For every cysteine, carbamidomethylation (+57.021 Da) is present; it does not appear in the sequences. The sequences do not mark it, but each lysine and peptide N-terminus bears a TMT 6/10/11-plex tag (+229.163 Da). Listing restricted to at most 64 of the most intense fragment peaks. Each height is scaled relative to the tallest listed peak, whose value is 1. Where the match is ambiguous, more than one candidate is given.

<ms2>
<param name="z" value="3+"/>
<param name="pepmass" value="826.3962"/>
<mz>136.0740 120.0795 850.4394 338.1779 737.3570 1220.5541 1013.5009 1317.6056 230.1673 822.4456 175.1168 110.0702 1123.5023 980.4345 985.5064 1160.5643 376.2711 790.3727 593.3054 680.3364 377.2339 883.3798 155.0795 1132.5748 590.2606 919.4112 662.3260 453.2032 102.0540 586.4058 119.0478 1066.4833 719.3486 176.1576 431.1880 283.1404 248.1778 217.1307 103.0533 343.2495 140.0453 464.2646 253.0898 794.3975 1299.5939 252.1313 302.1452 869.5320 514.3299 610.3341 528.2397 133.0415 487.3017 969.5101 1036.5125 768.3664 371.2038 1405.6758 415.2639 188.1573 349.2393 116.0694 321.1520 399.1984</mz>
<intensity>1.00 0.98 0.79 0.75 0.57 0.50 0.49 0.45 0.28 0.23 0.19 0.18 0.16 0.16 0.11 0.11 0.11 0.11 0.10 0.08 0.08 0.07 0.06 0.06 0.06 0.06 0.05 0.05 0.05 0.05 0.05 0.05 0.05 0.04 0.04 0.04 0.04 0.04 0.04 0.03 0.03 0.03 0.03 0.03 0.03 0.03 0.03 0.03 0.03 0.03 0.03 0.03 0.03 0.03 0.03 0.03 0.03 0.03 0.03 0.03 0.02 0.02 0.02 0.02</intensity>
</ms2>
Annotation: 175.1168 = y1, 338.1779 = y2, 453.2032 = y3, 590.2606 = y4, 790.3727 = y6, 919.4112 = y7, 1066.4833 = y8, 1123.5023 = y9, 1220.5541 = y10, 1317.6056 = y11, 377.2339 = b1, 464.2646 = b2, 593.3054 = b3, 680.3364 = b4, 737.3570 = b5, 850.4394 = b6, 1013.5009 = b7, 1160.5643 = b8, 321.1520 = y2-NH3, 1299.5939 = y11-H2O, 662.3260 = b4-H2O, 719.3486 = b5-H2O, 349.2393 = a1, 822.4456 = a6, 985.5064 = a7, 1132.5748 = a8, 155.0795 = internal PG, 252.1313 = internal PPG, 253.0898 = internal HD, 302.1452 = internal PGF, 399.1984 = internal FPPG, 431.1880 = internal PGFE, 528.2397 = internal PPGFE, 102.0540 = imm. E, 110.0702 = imm. H, 120.0795 = imm. F, 136.0740 = imm. Y, 230.1673 = cleaved tag
ID: FSESGIYFPPGFESLHDYR
P(correct): 99%
Calculated mass: 2476.1902 Da
Precursor mass error: -9.5 ppm
Explained intensity: 88%
Backbone bonds with an ion: 17 of 18
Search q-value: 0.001
Organism: Nematostella vectensis

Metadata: Origin (species): Nematostella vectensis. Experimental condition: material: decellularized mesoglea (extracellular matrix). Proteolysis was carried out with trypsin. Data were collected on Q Exactive.